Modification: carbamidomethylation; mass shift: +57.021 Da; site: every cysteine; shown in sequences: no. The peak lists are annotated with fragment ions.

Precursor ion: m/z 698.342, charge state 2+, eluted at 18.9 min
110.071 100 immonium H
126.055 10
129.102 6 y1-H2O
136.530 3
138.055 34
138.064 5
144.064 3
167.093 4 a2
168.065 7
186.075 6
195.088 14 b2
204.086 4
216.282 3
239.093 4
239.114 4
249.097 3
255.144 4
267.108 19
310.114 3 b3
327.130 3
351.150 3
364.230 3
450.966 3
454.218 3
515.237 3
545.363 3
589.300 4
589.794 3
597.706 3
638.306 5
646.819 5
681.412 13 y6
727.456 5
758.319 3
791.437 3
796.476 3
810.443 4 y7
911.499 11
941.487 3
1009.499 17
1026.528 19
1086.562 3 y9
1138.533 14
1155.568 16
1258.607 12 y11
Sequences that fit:
1. HGDFEEHGARIK [80%]

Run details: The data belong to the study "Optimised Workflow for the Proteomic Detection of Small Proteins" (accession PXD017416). Material from Bacillus subtilis subsp. subtilis str. 168 was analysed. Recorded for this sample: strain: 168 trp+; material: cells (intracellular proteins); extract: Lys-C digest; method: Q Exactive, HCD. Spectra were acquired by HCD fragmentation.